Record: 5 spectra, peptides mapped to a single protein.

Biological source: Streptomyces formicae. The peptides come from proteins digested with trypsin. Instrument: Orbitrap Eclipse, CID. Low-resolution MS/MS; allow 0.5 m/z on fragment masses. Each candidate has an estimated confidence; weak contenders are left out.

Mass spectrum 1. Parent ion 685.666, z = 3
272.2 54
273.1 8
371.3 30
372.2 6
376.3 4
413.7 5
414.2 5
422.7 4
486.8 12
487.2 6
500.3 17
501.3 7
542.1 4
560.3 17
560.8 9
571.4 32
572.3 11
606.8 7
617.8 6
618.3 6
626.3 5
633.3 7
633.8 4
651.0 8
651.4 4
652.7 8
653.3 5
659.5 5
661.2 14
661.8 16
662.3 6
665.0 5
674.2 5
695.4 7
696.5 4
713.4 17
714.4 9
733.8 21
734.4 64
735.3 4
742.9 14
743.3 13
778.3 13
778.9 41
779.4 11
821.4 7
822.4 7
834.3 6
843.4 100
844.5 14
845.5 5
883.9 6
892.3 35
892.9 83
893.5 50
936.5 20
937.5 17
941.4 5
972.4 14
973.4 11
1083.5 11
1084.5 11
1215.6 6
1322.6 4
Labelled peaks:
m/z 272.2: y2
m/z 371.3: y3
m/z 500.3: y4
m/z 571.4: y5
m/z 734.4: y6
m/z 821.4: y7
m/z 936.5: y8
m/z 1083.5: y9
m/z 376.3: b1
m/z 626.3: b3
m/z 713.4: b4
m/z 972.4: b6
m/z 486.8: b6++
m/z 560.3: b7++
m/z 617.8: b8++
m/z 661.8: b9++
m/z 742.9: b10++
m/z 778.9: b11++
m/z 892.9: b13++
m/z 695.4: b4-H2O
m/z 733.8: b10-H2O++
m/z 372.2: y3 isotope
m/z 501.3: y4 isotope
m/z 572.3: y5 isotope
m/z 696.5: b4-H2O isotope
m/z 714.4: b4 isotope
m/z 735.3: y6 isotope
m/z 973.4: b6 isotope
Proposed sequence: [+304.2071]-ASYSMQFDSYAEVPR
How sure: 0.99

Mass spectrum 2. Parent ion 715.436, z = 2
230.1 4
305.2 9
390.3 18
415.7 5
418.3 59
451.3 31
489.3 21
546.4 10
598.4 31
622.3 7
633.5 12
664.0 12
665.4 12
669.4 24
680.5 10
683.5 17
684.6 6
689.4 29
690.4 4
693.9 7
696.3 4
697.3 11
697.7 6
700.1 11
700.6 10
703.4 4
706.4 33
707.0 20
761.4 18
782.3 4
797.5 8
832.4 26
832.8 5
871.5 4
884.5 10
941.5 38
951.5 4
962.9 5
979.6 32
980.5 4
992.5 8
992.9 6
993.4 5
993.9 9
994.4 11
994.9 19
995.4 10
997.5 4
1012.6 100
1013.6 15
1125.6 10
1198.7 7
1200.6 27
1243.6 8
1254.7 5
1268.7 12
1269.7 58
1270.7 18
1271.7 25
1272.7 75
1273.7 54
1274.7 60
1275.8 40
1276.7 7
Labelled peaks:
m/z 451.3: y1
m/z 598.4: y2
m/z 669.4: y3
m/z 797.5: y4
m/z 884.5: y5
m/z 941.5: y6
m/z 1012.6: y7
m/z 418.3: b1
m/z 489.3: b2
m/z 546.4: b3
m/z 633.5: b4
m/z 761.4: b5
m/z 832.4: b6
m/z 979.6: b7
m/z 390.3: a1
m/z 951.5: a7
m/z 706.4: precursor-H2O++
m/z 980.5: b7 isotope
m/z 1013.6: y7 isotope
Proposed sequence: [+304.2071]-IAGSQAFK[+304.2071]
How sure: 0.99

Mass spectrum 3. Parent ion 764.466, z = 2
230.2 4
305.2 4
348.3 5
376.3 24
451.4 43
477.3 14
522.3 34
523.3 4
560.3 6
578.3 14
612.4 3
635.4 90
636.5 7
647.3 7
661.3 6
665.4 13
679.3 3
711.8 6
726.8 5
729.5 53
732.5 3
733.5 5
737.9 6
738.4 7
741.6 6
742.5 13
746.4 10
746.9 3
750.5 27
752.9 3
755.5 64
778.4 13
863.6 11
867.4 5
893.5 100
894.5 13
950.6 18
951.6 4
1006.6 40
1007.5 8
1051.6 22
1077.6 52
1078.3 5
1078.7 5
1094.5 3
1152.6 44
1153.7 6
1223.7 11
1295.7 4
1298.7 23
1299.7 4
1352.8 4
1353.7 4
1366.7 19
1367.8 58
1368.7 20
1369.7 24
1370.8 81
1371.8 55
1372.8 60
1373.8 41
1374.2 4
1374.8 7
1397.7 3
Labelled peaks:
m/z 451.4: y1
m/z 522.3: y2
m/z 635.4: y3
m/z 750.5: y4
m/z 863.6: y5
m/z 950.6: y6
m/z 1051.6: y7
m/z 1152.6: y8
m/z 376.3: b1
m/z 477.3: b2
m/z 578.3: b3
m/z 665.4: b4
m/z 778.4: b5
m/z 893.5: b6
m/z 1006.6: b7
m/z 1077.6: b8
m/z 732.5: y4-H2O
m/z 733.5: y4-NH3
m/z 560.3: b3-H2O
m/z 647.3: b4-H2O
m/z 348.3: a1
m/z 755.5: precursor-H2O++
m/z 523.3: y2 isotope
m/z 636.5: y3 isotope
m/z 894.5: b6 isotope
m/z 951.6: y6 isotope
m/z 1007.5: b7 isotope
m/z 1153.7: y8 isotope
Proposed sequence: [+304.2071]-ATTSLDLAK[+304.2071]
How sure: 0.99

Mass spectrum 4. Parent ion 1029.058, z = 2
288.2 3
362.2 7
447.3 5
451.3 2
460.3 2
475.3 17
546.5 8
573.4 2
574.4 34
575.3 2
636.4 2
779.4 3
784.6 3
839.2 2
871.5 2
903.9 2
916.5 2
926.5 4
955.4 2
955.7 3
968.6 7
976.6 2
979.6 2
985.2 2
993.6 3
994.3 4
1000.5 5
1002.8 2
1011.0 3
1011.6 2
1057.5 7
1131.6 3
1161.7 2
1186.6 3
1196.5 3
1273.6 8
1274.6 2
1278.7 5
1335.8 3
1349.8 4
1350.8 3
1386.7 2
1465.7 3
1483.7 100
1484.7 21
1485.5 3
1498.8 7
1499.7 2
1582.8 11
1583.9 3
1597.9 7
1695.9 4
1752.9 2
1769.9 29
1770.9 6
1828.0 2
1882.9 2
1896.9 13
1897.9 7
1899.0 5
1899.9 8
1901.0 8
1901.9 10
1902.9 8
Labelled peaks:
m/z 288.2: y2
m/z 460.3: y4
m/z 779.4: y7
m/z 926.5: y8
m/z 1057.5: y9
m/z 1186.6: y10
m/z 1273.6: y11
m/z 1483.7: y13
m/z 1582.8: y14
m/z 1695.9: y15
m/z 362.2: b1
m/z 475.3: b2
m/z 574.4: b3
m/z 784.6: b5
m/z 871.5: b6
m/z 1000.5: b7
m/z 1131.6: b8
m/z 1278.7: b9
m/z 1335.8: b10
m/z 1498.8: b11
m/z 1597.9: b12
m/z 1769.9: b14
m/z 1882.9: b15
m/z 1465.7: y13-H2O
m/z 447.3: a2
m/z 546.5: a3
m/z 575.3: b3 isotope
m/z 1274.6: y11 isotope
m/z 1484.7: y13 isotope
m/z 1499.7: b11 isotope
m/z 1583.9: y14 isotope
m/z 1770.9: b14 isotope
Proposed sequence: [+304.2071]-GLVPLSEMFGYVGDLR
How sure: 0.99

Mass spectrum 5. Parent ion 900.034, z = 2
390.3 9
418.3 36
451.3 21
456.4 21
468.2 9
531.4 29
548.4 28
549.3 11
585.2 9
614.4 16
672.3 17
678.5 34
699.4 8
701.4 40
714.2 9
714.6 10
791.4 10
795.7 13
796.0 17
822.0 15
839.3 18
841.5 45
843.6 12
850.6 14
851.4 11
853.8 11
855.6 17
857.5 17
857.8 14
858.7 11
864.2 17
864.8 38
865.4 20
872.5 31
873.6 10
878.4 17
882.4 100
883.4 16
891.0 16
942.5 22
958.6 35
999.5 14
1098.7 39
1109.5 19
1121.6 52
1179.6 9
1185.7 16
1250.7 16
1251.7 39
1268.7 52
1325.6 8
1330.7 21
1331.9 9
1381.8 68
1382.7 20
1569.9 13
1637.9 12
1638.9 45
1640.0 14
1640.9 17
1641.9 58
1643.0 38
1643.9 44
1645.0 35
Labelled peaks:
m/z 451.3: y1
m/z 614.4: y2
m/z 701.4: y3
m/z 857.5: y5
m/z 958.6: y6
m/z 1121.6: y7
m/z 1268.7: y8
m/z 1381.8: y9
m/z 418.3: b1
m/z 531.4: b2
m/z 678.5: b3
m/z 841.5: b4
m/z 942.5: b5
m/z 999.5: b6
m/z 1098.7: b7
m/z 1185.7: b8
m/z 1250.7: y8-H2O
m/z 1251.7: y8-NH3
m/z 1330.7: b9-H2O
m/z 390.3: a1
m/z 891.0: precursor-H2O++
m/z 1331.9: b9-H2O isotope
m/z 1382.7: y9 isotope
Proposed sequence: [+304.2071]-ILFYTGVSYK[+304.2071]
How sure: 0.99

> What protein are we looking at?
Elongation factor G (fusA, A0ABY3WDV1).

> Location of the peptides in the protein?
ATTSLDLAK (2-10), ILFYTGVSYK (31-40), IAGSQAFK (598-605), GLVPLSEMFGYVGDLR (659-674), ASYSMQFDSYAEVPR (681-695).

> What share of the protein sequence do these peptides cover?
covered=58; length=708 residues; coverage=8%